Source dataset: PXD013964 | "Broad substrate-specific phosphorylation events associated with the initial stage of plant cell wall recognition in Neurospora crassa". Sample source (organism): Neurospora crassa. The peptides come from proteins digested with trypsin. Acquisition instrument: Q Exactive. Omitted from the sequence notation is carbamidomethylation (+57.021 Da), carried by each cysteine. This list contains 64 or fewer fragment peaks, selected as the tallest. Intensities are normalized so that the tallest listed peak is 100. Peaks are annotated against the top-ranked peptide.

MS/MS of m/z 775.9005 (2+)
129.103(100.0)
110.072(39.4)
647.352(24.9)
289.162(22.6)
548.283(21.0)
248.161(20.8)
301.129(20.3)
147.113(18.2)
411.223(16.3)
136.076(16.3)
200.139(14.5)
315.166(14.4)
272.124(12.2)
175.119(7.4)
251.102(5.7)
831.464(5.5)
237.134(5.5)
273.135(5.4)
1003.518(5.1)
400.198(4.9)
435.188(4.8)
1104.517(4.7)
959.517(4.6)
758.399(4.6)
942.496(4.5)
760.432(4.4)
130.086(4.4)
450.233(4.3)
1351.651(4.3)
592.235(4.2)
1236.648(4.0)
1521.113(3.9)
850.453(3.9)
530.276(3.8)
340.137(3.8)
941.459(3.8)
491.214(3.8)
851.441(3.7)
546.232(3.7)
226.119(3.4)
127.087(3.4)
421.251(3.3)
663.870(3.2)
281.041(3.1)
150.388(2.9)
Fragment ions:
y1-H2O 129.103
imm H 110.072
y5 647.352
y4 548.283
y2 248.161
internal HY 301.129
y1 147.113
y3 411.223
imm Y 136.076
b2 200.139
b3 315.166
y7 831.464
internal VH 237.134
internal HY-CO 273.135
b9 1003.518
internal VHY 400.198
y8 959.517
y8-NH3 942.496
y6 760.432
y1-NH3 130.086
y11 1351.651
y10 1236.648
y4-H2O 530.276
Proposed sequence: AKDYNQAIVHYTK, near certain
PTMs: none
Elemental formula: C70H107N19O21
Monoisotopic mass: 1549.7889 Da
Explained intensity: 76%
Bonds covered: 10 of 12
Species: Neurospora crassa
Neutral mass: 1549.786 Da